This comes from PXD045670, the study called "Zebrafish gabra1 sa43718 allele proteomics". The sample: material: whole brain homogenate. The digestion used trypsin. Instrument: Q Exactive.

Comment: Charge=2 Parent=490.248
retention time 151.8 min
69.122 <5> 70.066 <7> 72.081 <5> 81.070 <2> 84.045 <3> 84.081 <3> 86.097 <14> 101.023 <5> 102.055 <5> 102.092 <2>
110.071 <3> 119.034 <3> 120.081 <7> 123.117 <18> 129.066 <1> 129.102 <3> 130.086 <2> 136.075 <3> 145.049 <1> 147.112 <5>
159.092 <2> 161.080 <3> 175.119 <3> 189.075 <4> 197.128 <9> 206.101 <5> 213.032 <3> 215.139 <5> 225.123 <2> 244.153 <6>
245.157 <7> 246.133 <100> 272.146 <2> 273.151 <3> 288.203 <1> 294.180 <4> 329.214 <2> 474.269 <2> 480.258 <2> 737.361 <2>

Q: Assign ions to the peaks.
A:
147.112 → y(1) +K
294.180 → y(2) +F
480.258 → y(3) +W
737.361 → y(5) +EQ
129.102 → y(1)-H2O
130.086 → y(1)-NH3
225.123 → b(2)-H2O
102.055 → a(1)
215.139 → a(2)
84.045 → E-H2O immonium
84.081 → K-NH3 immonium
86.097 → L/I immonium
120.081 → F immonium
159.092 → W immonium

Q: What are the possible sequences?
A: ELEQWFK
Estimated confidence: firm
Also possible: none close